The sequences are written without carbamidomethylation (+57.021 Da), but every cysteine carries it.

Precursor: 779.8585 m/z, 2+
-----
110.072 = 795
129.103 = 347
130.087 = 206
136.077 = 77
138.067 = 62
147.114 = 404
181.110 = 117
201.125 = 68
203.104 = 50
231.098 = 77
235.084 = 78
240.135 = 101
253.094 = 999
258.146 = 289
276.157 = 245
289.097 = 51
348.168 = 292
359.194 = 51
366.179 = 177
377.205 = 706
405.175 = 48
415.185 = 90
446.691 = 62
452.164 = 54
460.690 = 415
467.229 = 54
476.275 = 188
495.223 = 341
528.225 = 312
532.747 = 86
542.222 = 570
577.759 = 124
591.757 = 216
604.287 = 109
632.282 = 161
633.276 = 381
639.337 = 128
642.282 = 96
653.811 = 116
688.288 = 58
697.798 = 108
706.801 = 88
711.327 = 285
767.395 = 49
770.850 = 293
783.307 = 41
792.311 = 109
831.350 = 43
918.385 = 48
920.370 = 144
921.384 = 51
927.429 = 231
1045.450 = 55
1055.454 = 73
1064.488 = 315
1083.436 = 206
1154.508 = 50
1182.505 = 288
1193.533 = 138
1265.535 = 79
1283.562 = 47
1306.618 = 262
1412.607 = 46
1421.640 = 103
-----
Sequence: HDLEHCQYVTEK, 0.99
Mods: only the fixed ones | Mass error: +9.1 ppm | Explained intensity: 89% | Source protein: Fructose-bisphosphate aldolase B (ALDOB, P05062) | Location: 197-208 | Taxon: Homo sapiens | Neutral mass: 1557.702 Da | Order not shown by the fragments: none
Ion assignments: 147.114 y1 +K, 276.157 y2 +E, 377.205 y3 +T, 476.275 y4 +V, 639.337 y5 +Y, 767.395 y6 +Q, 927.429 y7 +C, 1064.488 y8 +H, 532.747 y8++, 1193.533 y9 +E, 1306.618 y10 +L, 653.811 y10++, 1421.640 y11 +D, 711.327 y11++, 253.094 b2 +HD, 366.179 b3 +L, 495.223 b4 +E, 632.282 b5 +H, 792.311 b6 +C, 920.370 b7 +Q, 460.690 b7++, 1083.436 b8 +Y, 542.222 b8++, 1182.505 b9 +V, 591.757 b9++, 1283.562 b10 +T, 642.282 b10++, 1412.607 b11 +E, 706.801 b11++, 129.103 y1-H2O, 130.087 y1-NH3, 258.146 y2-H2O, 359.194 y3-H2O, 235.084 b2-H2O, 348.168 b3-H2O, 1265.535 b10-H2O, 633.276 b10-H2O++, 697.798 b11-H2O++, 467.229 a4, 604.287 a5, 1154.508 a9, 770.850 precursor-H2O++, 201.125 VT internal, 203.104 TE-CO internal, 231.098 TE internal, 289.097 CQ internal, 452.164 CQY internal, 110.072 imm. H, 136.077 imm. Y

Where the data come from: Sample: Homo sapiens. Sample conditions: method: Q Exactive, LC-MS/MS. Note that fragmentation was by HCD.